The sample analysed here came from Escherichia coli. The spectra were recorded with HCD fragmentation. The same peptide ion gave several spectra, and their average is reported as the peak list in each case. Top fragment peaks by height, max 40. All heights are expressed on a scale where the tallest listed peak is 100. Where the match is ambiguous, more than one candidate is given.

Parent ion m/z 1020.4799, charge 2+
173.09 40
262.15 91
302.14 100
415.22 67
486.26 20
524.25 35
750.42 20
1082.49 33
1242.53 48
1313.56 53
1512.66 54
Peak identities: 262.15 = y2+ +SR; 524.25 = y4+ +FD; 750.42 = y6+ +II; 1082.49 = y9+ +GC(+57.02)D; 1242.53 = y10+ +C(+57.02); 1313.56 = y11+ +A; 1512.66 = y13+ +AQ; 173.09 = b2+ +TA; 302.14 = b3+ +E; 415.22 = b4+ +I
Assignment: TAEIIAQAC(+57.02)GC(+57.02)DIIFDSR - firm
Molecular formula: C85H138N24O30S2
Monoisotopic mass: 2038.9452 Da
Backbone bonds with an ion: 10 of 17
Protein's organism: Escherichia coli
Order not fixed by the main ion series: T1-A2, A6-Q7, G10-D12, F15-D16, S17-R18